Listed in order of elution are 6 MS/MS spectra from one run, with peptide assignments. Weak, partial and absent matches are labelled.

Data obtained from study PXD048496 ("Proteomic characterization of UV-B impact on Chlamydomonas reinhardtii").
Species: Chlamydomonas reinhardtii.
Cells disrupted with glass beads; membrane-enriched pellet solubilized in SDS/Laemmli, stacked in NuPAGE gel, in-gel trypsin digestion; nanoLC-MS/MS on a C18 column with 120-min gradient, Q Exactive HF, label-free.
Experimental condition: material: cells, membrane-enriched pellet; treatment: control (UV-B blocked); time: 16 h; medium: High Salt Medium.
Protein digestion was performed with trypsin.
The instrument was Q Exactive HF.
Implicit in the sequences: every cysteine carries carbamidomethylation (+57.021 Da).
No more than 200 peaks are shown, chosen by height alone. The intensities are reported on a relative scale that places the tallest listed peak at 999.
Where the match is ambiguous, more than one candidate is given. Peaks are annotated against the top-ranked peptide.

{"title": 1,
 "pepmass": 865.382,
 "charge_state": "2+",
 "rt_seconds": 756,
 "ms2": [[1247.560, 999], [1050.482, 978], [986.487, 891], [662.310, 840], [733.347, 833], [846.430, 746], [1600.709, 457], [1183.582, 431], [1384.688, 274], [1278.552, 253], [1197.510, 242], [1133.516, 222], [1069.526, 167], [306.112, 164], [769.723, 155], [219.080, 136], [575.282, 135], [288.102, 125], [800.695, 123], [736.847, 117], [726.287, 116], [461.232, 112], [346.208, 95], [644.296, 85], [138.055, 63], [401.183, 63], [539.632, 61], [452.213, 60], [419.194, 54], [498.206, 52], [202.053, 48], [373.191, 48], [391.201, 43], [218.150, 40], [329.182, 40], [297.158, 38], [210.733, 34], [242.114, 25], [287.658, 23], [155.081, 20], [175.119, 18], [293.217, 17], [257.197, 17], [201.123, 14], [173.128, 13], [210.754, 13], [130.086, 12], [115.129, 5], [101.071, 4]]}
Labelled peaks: no assignments
Ranking: no confident match
Neutral mass: 1728.749 Da

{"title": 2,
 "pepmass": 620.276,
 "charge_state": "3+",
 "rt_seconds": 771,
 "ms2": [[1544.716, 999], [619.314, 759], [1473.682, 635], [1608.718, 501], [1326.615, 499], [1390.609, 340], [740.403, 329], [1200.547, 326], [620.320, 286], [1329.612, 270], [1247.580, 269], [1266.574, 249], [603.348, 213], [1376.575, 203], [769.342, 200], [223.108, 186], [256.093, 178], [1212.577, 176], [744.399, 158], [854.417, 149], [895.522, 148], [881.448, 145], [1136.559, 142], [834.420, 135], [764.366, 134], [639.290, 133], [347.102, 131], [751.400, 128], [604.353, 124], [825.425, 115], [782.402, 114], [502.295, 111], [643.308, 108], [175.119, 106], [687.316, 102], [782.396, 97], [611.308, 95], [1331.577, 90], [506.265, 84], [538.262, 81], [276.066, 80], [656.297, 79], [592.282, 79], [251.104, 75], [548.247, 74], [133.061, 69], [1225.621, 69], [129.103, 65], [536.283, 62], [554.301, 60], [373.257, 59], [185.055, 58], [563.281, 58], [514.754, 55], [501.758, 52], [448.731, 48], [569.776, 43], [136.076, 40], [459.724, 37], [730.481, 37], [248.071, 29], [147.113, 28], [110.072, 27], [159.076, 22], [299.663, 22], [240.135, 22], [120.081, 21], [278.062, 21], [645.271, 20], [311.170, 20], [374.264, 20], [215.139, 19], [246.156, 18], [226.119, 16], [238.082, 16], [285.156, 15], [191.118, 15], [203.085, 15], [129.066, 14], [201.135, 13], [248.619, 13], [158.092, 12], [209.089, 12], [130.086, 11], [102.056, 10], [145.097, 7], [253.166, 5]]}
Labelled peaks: 175.119 [y1] | 1390.609 [y13] | 769.342 [y14²⁺] | 1608.718 [y15] | 251.104 [b2] | 548.247 [b10²⁺] | 158.092 [y1-NH3] | 854.417 [y9-CH4SO] | 1212.577 [y12-CH4SO] | 1326.615 [y13-CH4SO] | 1473.682 [y14-CH4SO] | 1544.716 [y15-CH4SO] | 223.108 [a2] | 102.056 [immonium E] | 120.081 [immonium F] | 136.076 [immonium Y]
Ranking:
* SYAFNSDRPGAGGEM[+15.9949]QR, 0.25
Neutral mass: 1857.806 Da

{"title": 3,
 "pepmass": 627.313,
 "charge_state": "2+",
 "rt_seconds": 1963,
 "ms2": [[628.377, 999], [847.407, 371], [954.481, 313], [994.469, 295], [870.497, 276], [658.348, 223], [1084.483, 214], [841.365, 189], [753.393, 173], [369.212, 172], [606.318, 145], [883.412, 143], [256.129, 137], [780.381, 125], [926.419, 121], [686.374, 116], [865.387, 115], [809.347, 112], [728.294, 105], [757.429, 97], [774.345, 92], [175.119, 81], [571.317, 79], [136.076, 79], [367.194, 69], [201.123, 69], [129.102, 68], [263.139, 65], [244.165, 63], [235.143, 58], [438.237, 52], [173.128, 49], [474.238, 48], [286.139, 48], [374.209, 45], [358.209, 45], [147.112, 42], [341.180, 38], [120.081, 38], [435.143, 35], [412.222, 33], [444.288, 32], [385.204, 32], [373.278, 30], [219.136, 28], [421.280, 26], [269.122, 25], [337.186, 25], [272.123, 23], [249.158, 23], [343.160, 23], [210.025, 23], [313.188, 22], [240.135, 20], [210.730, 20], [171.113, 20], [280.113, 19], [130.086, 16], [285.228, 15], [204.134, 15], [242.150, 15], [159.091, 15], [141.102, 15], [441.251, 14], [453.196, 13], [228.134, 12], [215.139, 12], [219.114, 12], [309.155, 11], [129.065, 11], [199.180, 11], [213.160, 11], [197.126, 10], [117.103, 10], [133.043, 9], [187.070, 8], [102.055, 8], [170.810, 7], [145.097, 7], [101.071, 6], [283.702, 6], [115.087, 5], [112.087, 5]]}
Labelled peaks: 147.112 [y1] | 244.165 [y2] | 358.209 [y3] | 606.318 [y5] | 753.393 [y6] | 171.113 [b2] | 286.139 [b3] | 129.102 [y1-H2O] | 130.086 [y1-NH3] | 341.180 [y3-NH3] | 120.081 [immonium F]
Ranking:
* LGDNTFTFNPK, 0.90
Modifications: none
Elemental formula: C57H84N14O18
Monoisotopic mass: 1252.6088 Da
Share of listed intensity explained: 11%
Protein: SRP54-type proteins GTP-binding domain-containing protein (CHLRE_16g683950v5, A8IS72)
Protein positions: 44-54
Neutral mass: 1252.611 Da

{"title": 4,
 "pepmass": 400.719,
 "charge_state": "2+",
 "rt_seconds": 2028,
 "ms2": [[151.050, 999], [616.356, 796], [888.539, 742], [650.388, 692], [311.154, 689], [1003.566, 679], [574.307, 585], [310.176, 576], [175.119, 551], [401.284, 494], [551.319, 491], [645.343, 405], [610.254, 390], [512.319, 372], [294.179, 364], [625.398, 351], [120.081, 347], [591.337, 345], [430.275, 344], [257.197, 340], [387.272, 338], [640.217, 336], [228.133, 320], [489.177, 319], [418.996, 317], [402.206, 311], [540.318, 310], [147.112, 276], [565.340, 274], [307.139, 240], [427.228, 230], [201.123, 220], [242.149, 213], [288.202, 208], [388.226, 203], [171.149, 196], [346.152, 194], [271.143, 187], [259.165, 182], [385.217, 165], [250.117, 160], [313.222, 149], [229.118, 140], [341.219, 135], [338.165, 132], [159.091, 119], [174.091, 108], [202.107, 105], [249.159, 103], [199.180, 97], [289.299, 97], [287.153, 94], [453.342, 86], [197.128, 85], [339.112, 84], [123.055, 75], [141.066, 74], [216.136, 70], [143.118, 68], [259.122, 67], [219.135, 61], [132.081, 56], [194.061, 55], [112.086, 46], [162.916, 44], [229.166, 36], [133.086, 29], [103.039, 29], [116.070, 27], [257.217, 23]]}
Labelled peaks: no assignments
Ranking: none found
Neutral mass: 799.423 Da

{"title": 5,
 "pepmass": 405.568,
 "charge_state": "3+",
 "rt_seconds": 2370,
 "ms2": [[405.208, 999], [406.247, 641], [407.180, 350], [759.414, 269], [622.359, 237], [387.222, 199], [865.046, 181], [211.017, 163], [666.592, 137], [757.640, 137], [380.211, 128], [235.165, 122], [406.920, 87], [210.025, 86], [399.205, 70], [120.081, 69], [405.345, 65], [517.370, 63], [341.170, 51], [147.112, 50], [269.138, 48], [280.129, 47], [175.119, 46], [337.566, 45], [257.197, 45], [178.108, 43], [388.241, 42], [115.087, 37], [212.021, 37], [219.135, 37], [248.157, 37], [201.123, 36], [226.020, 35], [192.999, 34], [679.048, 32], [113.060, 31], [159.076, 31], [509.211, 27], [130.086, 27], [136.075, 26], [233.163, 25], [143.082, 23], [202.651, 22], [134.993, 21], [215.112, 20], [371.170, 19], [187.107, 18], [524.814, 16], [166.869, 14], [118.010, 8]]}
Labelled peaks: 147.112 [y1] | 248.157 [y2] | 622.359 [y6] | 759.414 [y7] | 380.211 [y7²⁺] | 143.082 [b2] | 130.086 [y1-NH3] | 115.087 [a2] | 120.081 [immonium F]
Ranking:
* AASILHGLGFTK, 0.80
Neutral mass: 1213.682 Da

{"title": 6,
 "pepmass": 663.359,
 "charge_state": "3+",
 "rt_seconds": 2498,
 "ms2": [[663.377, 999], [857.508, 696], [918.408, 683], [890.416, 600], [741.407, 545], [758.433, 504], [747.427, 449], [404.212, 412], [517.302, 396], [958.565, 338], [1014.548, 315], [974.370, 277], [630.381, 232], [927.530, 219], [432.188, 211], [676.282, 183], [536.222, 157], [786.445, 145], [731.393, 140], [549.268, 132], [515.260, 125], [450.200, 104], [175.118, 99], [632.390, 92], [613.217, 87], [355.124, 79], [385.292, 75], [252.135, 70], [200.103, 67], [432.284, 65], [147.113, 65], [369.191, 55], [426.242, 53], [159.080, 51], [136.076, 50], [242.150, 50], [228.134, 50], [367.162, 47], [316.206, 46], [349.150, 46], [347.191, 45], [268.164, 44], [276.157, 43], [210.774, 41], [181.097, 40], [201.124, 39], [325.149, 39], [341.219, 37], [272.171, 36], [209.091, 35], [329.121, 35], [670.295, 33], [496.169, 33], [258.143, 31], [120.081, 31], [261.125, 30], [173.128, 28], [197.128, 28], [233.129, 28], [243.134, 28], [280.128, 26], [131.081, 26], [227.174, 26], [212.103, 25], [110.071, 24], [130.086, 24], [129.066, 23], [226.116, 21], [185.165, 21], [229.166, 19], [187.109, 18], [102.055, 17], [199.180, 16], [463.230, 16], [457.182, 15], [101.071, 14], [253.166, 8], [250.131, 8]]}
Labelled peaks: no assignments
Ranking: unidentified
Neutral mass: 1987.055 Da